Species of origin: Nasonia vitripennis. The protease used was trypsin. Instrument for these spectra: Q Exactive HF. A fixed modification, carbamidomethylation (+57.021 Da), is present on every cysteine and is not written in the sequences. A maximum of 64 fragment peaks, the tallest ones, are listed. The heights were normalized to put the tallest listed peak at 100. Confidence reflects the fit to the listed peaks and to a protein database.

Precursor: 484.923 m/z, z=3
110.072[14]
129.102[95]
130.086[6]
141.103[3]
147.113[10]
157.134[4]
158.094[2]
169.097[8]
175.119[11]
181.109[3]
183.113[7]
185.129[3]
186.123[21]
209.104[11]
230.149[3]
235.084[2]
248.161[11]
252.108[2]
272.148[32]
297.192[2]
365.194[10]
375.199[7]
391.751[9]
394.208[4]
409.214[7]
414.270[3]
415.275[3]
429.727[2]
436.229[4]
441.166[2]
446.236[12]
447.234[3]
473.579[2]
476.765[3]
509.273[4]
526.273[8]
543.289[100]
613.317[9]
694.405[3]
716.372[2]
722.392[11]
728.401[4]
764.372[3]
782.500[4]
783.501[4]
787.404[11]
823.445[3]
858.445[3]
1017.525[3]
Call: LNHASTTGKPAAER
Est. probability: 99%
Also possible: none
Formula: C60H101N21O21 | Monoisotopic mass: 1451.7481 Da | Explained intensity: 56% | Protein match: tRNA selenocysteine-associated protein 1 (100113884, A0A7M7G596) | Protein's organism: Nasonia vitripennis | Measured neutral mass: 1451.747 Da | Order not fixed by the main ion series: L1-N2, S5-T7, G8-K9, A12-E13
Peak annotations:
110.072[14] (immonium H)
129.102[95] (unassigned)
130.086[6] (unassigned)
141.103[3] (int PA-CO)
147.113[10] (unassigned)
157.134[4] (unassigned)
158.094[2] (y1-NH3)
169.097[8] (int PA)
175.119[11] (y1)
181.109[3] (int HA-CO)
183.113[7] (unassigned)
185.129[3] (unassigned)
186.123[21] (int GK)
209.104[11] (int HA)
230.149[3] (unassigned)
235.084[2] (unassigned)
248.161[11] (unassigned)
252.108[2] (int NH)
272.148[32] (y5(2+))
297.192[2] (int KPA)
365.194[10] (b3)
375.199[7] (y3)
391.751[9] (unassigned)
394.208[4] (unassigned)
409.214[7] (y12(3+))
414.270[3] (unassigned)
415.275[3] (unassigned)
429.727[2] (unassigned)
436.229[4] (b4)
441.166[2] (unassigned)
446.236[12] (y4)
447.234[3] (b9-NH3(2+))
473.579[2] (unassigned)
476.765[3] (unassigned)
509.273[4] (y10(2+))
526.273[8] (unassigned)
543.289[100] (y5)
613.317[9] (y12(2+))
694.405[3] (unassigned)
716.372[2] (unassigned)
722.392[11] (unassigned)
728.401[4] (y7)
764.372[3] (b8-H2O)
782.500[4] (unassigned)
783.501[4] (unassigned)
787.404[11] (unassigned)
823.445[3] (unassigned)
858.445[3] (unassigned)
1017.525[3] (y10)